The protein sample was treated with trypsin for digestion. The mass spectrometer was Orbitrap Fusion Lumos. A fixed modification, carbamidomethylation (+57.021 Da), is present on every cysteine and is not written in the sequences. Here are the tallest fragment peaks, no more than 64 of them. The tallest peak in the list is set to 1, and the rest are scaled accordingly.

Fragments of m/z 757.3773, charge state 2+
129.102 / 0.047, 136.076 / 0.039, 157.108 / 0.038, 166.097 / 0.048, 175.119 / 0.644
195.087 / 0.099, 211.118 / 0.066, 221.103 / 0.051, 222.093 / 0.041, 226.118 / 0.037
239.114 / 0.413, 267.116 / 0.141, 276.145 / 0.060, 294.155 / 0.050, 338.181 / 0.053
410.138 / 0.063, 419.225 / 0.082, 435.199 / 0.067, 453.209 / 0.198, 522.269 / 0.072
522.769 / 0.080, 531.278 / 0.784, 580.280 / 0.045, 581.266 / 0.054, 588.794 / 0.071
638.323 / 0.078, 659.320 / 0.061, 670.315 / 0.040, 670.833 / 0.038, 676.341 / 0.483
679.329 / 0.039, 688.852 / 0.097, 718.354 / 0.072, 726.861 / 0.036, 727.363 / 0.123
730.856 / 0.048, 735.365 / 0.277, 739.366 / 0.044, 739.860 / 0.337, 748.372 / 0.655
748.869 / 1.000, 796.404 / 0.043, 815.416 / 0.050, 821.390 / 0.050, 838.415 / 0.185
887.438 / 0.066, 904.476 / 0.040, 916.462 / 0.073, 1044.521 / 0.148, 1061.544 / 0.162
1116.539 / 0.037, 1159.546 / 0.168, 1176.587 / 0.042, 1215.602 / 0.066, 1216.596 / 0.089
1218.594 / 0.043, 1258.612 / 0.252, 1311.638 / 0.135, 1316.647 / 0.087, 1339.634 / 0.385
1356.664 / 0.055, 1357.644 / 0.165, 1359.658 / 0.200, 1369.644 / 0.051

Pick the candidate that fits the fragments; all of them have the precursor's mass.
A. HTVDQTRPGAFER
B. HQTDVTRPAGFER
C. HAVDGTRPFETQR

Answer: A

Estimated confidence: 99%
Fragment assignments: 175.12 -> y1; 522.27 -> y4; 676.34 -> y6; 1061.54 -> y9; 531.28 -> y9²⁺; 1176.59 -> y10; 588.79 -> y10²⁺; 638.32 -> y11²⁺; 688.85 -> y12²⁺; 239.11 -> b2; 338.18 -> b3; 453.21 -> b4; 581.27 -> b5; 838.42 -> b7; 1339.63 -> b12; 670.32 -> b12²⁺; 157.11 -> y1-H2O; 659.32 -> y6-NH3; 815.42 -> y7-NH3; 916.46 -> y8-NH3; 1044.52 -> y9-NH3; 522.77 -> y9-NH3²⁺; 1159.55 -> y10-NH3; 580.28 -> y10-NH3²⁺; 1258.61 -> y11-NH3; 1359.66 -> y12-NH3; 221.10 -> b2-H2O; 435.20 -> b4-H2O; 821.39 -> b7-NH3; 211.12 -> a2; 1311.64 -> a12; 748.37 -> parent-H2O²⁺; 748.87 -> parent-NH3²⁺; 226.12 -> PGA internal